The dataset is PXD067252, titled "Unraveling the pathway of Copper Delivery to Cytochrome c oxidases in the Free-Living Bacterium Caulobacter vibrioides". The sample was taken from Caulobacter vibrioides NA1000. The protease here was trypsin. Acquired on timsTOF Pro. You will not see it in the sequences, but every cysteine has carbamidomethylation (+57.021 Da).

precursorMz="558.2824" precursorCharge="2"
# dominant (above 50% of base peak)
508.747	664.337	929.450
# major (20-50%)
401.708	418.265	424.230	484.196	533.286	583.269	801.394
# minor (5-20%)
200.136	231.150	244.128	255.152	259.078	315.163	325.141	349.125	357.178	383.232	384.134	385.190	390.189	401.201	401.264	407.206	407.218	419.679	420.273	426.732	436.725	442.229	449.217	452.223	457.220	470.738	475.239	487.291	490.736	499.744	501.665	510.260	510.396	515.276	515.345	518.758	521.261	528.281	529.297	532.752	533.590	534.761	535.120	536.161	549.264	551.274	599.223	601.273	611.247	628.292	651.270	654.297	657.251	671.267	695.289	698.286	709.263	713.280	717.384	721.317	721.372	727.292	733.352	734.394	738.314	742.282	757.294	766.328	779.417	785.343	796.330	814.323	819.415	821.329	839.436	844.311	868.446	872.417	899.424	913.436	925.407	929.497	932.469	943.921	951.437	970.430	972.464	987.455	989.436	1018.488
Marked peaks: y4 418.265, y5 +N(+0.98) 533.286, y6 +M 664.337, y7 +H 801.394, y7++ 401.201, y8 +A 872.417, y8++ 436.725, y9 +G 929.450, y10++ +S 508.747, b3 +VSG 244.128, b4 +A 315.163, b5 +H 452.223, b6 +M 583.269, b7 +N(+0.98) 698.286, y5-H2O 515.276, y10-H2O++ 499.744, b9-H2O++ 419.679, b10-H2O 951.437, a5 424.230, precursor-H2O++ 549.264, internal HMN(+0.98) 384.134
Rank 1: VSGAHMN(+0.98)GTLK
Confidence: very strong, 99%
PTMs: deamidation on N7
Elemental formula: C46H78N14O16S
Calculated mass: 1114.5441 Da
Intensity explained: 41%
Bonds covered: 7 of 10
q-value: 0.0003
Protein: Pentapeptide repeat protein (CCNA_02342, A0A0H3CBU5)
Residues: 226-236
Protein's organism: Caulobacter vibrioides
Order not fixed by the main ion series: G8-K11